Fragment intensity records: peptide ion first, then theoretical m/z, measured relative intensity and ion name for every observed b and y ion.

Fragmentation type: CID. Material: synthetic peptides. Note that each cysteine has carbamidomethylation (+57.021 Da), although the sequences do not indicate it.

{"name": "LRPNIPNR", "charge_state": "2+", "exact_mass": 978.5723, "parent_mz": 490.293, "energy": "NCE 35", "mz_array": [175.119, 270.192, 355.701, 386.215, 433.751, 481.288, 499.299, 594.372, 613.342, 710.394, 805.468], "intensity_array": [8, 22, 11, 14, 4, 26, 5, 23, 3, 100, 16], "label": ["y1", "b2", "y6 2+", "y3", "y7 2+", "b4", "y4", "b5", "y5", "y6", "b7"]}

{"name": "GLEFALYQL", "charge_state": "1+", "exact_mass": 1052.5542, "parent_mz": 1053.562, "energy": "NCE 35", "mz_array": [423.224, 447.224, 518.261, 536.308, 607.345, 631.345, 754.413, 794.408, 883.456, 922.467], "intensity_array": [2, 1, 9, 3, 2, 41, 6, 100, 3, 76], "label": ["y3", "b4", "b5", "y4", "y5", "b6", "y6", "b7", "y7", "b8"]}

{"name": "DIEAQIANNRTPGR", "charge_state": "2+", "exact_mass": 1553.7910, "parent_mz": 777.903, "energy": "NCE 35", "mz_array": [329.193, 358.161, 429.198, 430.241, 443.236, 499.778, 557.257, 563.286, 586.342, 599.326, 662.336, 663.847, 670.341, 690.847, 700.385, 720.389, 741.378, 855.421, 885.465, 1125.565, 1126.608, 1226.612, 1380.687], "intensity_array": [10, 3, 5, 7, 2, 12, 4, 2, 2, 46, 3, 5, 11, 2, 3, 100, 6, 1, 2, 8, 4, 8, 3], "label": ["y3", "b3", "b4", "y4", "y8 2+", "y9 2+", "b5", "b10 2+", "y5", "y11 2+", "b12 2+", "y12 2+", "b6", "b13 2+", "y6", "y13 2+", "b7", "b8", "y8", "b10", "y10", "b11", "b13"]}